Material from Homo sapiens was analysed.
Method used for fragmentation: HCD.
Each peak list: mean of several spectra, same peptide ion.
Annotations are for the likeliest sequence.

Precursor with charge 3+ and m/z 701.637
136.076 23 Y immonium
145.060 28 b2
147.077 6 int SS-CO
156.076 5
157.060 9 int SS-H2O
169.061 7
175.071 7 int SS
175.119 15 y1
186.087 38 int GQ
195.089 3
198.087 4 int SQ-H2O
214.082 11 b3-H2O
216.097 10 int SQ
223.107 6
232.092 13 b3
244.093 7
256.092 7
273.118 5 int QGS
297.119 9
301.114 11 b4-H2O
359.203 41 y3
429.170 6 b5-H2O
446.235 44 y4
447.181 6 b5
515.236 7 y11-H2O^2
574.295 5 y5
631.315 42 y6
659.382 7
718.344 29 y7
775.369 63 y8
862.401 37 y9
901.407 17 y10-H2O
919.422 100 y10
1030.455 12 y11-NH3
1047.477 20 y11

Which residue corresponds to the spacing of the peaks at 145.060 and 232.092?
That is a gap of 87.032, so it matches serine (S) (residue mass 87.032).

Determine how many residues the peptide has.
Peptide length = 22 residues.

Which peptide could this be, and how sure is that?
SGSSQSSSYGQQGSGSGQSPSR (99%)

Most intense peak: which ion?
Assignment for m/z 919.422: y10, i.e. the last 10 residues (GSGSGQSPSR), charge 1+.